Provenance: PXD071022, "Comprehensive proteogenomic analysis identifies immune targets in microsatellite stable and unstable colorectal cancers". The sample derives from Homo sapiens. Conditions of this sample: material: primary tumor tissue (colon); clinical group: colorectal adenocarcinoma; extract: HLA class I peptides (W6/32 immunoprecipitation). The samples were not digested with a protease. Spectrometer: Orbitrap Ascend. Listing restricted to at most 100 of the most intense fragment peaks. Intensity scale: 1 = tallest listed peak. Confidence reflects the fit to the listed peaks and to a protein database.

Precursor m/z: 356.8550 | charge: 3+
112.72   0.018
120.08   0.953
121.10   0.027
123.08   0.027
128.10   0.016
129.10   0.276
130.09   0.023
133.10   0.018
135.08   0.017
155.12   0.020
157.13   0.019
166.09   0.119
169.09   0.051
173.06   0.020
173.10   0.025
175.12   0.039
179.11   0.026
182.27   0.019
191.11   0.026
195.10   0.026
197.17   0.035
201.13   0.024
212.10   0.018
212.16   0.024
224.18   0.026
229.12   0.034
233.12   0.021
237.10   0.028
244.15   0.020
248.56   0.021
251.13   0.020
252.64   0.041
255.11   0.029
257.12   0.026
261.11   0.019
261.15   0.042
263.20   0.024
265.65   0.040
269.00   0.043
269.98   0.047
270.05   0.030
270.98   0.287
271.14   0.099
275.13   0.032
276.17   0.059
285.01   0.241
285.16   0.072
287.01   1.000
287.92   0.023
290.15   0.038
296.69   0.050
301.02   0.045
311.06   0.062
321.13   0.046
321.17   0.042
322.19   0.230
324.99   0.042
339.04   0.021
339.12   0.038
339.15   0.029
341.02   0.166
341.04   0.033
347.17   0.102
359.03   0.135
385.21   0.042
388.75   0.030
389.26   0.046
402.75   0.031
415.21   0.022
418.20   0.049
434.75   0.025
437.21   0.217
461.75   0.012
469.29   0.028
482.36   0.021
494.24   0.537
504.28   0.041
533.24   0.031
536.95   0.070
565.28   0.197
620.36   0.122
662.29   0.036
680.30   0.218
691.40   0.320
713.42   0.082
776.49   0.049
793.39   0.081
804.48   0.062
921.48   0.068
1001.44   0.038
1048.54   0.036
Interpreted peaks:
166.09,y1
322.19,y2
437.21,y3
494.24,y4
565.28,y5
680.30,y6
793.39,y7
921.48,y8
276.17,b2
389.26,b3
504.28,b4
252.64,b4++
662.29,y6-H2O
120.08,imm(F)
Top hit: FKIDAGDRF
Estimated confidence: very high
Runners-up: nothing close
Elemental formula: C49H73N13O14; Precursor error: +3.0 ppm; Bonds covered: 8 of 8; Protein: PDZ and LIM domain protein 7 (PDLIM7, Q9NR12); Residues: 405-413; Precursor neutral mass: 1067.543 Da; Order not shown by the fragments: none